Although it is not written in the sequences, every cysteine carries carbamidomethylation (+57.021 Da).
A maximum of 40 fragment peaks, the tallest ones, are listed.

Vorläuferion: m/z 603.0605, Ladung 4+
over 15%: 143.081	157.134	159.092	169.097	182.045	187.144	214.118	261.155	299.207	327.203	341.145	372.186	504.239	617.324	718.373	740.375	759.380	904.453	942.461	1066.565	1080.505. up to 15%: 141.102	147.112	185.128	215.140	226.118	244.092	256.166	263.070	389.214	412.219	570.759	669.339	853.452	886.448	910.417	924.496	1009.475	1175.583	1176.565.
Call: AAAIAVIHTAM[+15.9949]PAGDVWTIDQNK [secure]
Formula: C106H169N29O33S | Calculated monoisotopic mass: 2408.2158 Da | Precursor error: -1.2 ppm | Explained intensity: 78% | Bonds covered: 11 of 22 | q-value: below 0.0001 | Source protein: Type IV fimbrial subunit (pilA, D3K481) | Protein positions: 158-180 | Taxon: Bdellovibrio bacteriovorus | Neutral mass: 2408.213 Da | Order not fixed by the main ion series: A5-M11, P12-V16
Assignments: 159.092 immonium W | 718.373 y6 | 341.145 internal PAGD | 504.239 y4 | 214.118 b3 | 617.324 y5 | 143.081 b2 | 904.453 y7 | 157.134 internal AI-CO | 1066.565 b11 | 169.097 internal PA | 261.155 y2 | 187.144 internal TI-CO | 299.207 a4 | 372.186 y3-NH3 | 327.203 b4 | 147.112 y1 | 886.448 y7-H2O | 226.118 internal PAG | 215.140 internal TI | 389.214 y3 | 244.092 internal DQ | 256.166 internal AAI | 185.128 internal AI | 141.102 internal PA-CO

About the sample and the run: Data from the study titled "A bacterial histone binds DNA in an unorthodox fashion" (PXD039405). Conditions of this sample: organism: Bdellovibrio bacteriovorus; material: cells; extract: whole cell extract; method: Q Exactive, HCD, 120 min gradient. Proteins were cut into peptides with trypsin. Peptides were fragmented with HCD.